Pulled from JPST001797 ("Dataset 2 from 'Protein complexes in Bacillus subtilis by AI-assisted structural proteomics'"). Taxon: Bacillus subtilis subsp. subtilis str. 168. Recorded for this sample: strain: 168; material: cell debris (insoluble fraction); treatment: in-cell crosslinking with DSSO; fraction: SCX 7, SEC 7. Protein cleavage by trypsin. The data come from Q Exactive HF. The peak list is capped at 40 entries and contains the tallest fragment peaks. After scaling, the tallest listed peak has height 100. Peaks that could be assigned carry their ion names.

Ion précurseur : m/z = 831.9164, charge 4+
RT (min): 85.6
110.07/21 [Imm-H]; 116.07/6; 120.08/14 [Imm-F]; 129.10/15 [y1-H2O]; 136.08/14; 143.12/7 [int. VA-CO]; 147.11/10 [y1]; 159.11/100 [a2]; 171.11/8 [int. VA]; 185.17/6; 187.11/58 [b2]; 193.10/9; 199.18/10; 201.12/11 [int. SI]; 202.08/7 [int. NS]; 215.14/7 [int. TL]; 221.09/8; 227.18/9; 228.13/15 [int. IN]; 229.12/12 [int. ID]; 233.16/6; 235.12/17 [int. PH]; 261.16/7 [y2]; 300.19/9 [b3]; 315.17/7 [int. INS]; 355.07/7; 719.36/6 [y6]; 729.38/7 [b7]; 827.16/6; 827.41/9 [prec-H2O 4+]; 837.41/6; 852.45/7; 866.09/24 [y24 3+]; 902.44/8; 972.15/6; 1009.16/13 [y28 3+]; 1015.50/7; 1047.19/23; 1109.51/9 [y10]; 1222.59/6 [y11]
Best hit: SVINSIDPHAFVAVSDVHDVLGEGFTLDENK, 0.90
PTMs: none; Elemental formula: C147H226N38O50; Calculated monoisotopic mass: 3323.6310 Da; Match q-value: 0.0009; From protein: UPF0750 membrane protein YpjC (ypjC, P42978); Precursor neutral mass: 3323.636 Da